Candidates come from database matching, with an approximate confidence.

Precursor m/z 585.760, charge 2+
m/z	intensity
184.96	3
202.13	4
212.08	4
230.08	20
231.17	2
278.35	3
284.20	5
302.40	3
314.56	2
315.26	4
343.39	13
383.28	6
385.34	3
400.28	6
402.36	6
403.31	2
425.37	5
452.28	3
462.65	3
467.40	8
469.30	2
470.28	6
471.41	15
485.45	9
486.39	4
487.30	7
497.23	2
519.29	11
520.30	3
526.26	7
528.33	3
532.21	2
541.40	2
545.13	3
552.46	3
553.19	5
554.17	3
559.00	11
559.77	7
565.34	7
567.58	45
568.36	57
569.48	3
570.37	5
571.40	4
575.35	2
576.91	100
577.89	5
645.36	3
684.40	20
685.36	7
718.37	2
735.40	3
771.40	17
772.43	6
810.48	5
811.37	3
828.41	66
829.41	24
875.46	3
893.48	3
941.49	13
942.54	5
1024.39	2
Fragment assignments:
mz,ion
278.35,y(2)
425.37,y(3)
526.26,y(4)
684.40,y(6)
771.40,y(7)
828.41,y(8)
941.49,y(9)
471.41,y(9)^2
528.33,y(10)^2
230.08,b(2)
400.28,b(4)
487.30,b(5)
645.36,b(7)
893.48,b(9)
1024.39,b(10)
565.34,y(5)-H2O
810.48,y(8)-H2O
519.29,y(10)-H2O^2
212.08,b(2)-H2O
383.28,b(4)-NH3
469.30,b(5)-H2O
470.28,b(5)-NH3
570.37,b(6)-H2O
875.46,b(9)-H2O
202.13,a(2)
315.26,a(3)
718.37,a(8)
576.91,parent-H2O^2
685.36,y(6) iso1
772.43,y(7) iso1
829.41,y(8) iso1
942.54,y(9) iso1
Proposed peptide: DNLGSTGTM[Oxidation]MK (probable, 95%)
PTMs: oxidation on M9 | Molecular formula: C45H79N13O19S2 | Neutral mass: 1169.505 Da | Stretches of unproven order: T6-G7

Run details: Species in the dataset: Bathymodiolus thermophilus and Bathymodiolus azoricus. Conditions of this sample: material: gill tissue. The proteins were cleaved with trypsin. The fragment scans are low resolution (about ±0.5 m/z).